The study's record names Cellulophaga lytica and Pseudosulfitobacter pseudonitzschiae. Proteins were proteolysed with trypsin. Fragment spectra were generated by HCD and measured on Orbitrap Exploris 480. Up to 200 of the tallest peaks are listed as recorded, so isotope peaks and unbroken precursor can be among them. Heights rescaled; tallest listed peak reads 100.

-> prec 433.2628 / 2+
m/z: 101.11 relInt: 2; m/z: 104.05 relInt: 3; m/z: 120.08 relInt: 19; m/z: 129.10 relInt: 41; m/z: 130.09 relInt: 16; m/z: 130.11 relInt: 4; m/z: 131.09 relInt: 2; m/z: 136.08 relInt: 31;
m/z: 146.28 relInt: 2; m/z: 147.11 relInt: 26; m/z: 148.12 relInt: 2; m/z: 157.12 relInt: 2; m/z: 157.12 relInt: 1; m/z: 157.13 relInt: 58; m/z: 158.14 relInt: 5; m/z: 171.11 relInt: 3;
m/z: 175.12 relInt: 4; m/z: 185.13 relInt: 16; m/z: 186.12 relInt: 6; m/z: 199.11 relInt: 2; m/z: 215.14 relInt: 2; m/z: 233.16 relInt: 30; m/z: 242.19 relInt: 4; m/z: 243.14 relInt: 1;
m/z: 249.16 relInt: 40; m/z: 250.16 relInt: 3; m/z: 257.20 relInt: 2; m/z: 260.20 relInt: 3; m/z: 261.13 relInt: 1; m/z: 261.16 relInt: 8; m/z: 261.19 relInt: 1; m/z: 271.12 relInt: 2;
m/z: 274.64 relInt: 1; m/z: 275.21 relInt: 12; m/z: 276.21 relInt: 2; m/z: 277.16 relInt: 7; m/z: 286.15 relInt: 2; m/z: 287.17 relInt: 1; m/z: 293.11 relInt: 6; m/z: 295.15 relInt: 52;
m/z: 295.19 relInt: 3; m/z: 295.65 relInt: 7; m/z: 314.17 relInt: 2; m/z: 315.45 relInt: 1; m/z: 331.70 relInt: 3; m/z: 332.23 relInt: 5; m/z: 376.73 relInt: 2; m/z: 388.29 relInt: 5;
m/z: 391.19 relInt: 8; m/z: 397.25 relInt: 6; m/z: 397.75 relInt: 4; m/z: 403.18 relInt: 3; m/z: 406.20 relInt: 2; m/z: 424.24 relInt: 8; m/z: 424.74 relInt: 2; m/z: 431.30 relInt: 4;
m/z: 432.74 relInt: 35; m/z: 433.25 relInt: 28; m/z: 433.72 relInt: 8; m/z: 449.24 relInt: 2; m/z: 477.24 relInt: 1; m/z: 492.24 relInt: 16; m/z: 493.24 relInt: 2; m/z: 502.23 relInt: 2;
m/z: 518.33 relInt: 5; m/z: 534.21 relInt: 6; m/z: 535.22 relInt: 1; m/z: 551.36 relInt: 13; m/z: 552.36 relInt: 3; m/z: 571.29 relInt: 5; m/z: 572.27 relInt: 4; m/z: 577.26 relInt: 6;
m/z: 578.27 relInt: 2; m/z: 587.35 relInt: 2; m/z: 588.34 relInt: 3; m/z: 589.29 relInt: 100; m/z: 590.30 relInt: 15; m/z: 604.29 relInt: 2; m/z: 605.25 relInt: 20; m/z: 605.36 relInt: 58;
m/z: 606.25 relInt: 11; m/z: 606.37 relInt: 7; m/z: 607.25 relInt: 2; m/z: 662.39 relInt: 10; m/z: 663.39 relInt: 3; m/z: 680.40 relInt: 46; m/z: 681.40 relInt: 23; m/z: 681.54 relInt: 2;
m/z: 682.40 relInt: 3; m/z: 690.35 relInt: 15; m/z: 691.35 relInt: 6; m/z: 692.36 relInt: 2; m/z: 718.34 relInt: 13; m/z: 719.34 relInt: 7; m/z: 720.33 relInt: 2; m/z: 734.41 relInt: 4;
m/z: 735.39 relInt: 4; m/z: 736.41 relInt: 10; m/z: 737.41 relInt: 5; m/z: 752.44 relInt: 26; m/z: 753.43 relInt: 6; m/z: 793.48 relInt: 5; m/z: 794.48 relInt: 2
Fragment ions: 147.11: y1 +K, 275.21: y2 +K, 332.23: y3 +G, 431.30: y4 +V, 518.33: y5 +S, 605.36: y6 +S, 752.44: y7 +F, 261.16: b2 +LF, 129.10: y1-H2O, 130.09: y1-NH3, 257.20: y2-H2O, 587.35: y6-H2O, 588.34: y6-NH3, 734.41: y7-H2O, 233.16: a2, 101.11: Imm-K, 120.08: Imm-F, 130.11: y1-H2O 13C, 131.09: y1-NH3 13C, 148.12: y1 13C, 276.21: y2 13C, 606.37: y6 13C
Suggested sequence: LFSSVGKK (almost certain)
Molecular formula: C40H68N10O11
Theoretical neutral mass: 864.5069 Da
Mass error: +4.8 ppm
Bond coverage: 7 of 7
Looks chimeric with: ALEYIKK [z=2] - 185.13: b2, 314.17: b3, 388.29: y3, 551.36: y4, 680.40: y5, 793.48: y6